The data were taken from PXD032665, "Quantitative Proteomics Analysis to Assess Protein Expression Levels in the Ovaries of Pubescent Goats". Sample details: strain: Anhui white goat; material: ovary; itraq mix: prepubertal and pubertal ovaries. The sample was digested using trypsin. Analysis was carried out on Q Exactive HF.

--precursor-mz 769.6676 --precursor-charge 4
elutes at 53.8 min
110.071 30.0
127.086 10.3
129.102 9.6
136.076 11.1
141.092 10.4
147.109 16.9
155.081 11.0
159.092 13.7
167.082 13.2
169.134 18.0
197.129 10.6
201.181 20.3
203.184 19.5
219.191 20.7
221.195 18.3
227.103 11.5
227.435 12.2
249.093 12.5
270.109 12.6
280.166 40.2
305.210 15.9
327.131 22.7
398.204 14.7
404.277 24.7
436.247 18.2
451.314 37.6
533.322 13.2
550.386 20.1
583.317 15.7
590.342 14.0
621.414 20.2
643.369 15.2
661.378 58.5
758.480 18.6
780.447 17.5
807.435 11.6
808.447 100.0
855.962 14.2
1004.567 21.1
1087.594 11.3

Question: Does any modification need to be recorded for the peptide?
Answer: Yes, the peptide has an iTRAQ 8-plex tag on the N-terminus, oxidation on M9 and an iTRAQ 8-plex tag on K24.

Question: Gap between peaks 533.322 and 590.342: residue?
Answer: With a residue mass of 57.021, glycine (G) matches the gap of 57.020.

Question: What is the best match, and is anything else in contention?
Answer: [iTRAQ8plex]-VEGAFPVTM[Oxidation]LPGDGVGPELMHAVK[iTRAQ8plex]
Confidence in the match: 98%
Lower-ranked matches: n/a

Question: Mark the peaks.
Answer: 110.071 imm. H, 127.086 int PG-CO, 155.081 int PG, 169.134 int PV-CO, 197.129 int PV, 227.103 int PE, 270.109 int PGD, 305.210 intact tag, 327.131 int PGDG, 404.277 b1, 451.314 y1, 533.322 b2, 550.386 y2, 590.342 b3, 621.414 y3, 643.369 y9^2+, 661.378 b4, 758.480 y4, 780.447 a5, 807.435 y13^2+, 808.447 b5, 855.962 y14^2+, 1004.567 b7, 1087.594 b8-H2O

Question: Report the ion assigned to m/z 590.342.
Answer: m/z 590.342, ion b3, the first 3 residues (VEG), charge 1+.

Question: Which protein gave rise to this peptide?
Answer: Isocitrate dehydrogenase [NAD] subunit, mitochondrial (IDH3B, A0A452E8M7), residues 45 to 68.

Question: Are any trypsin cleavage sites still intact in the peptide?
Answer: Zero missed sites.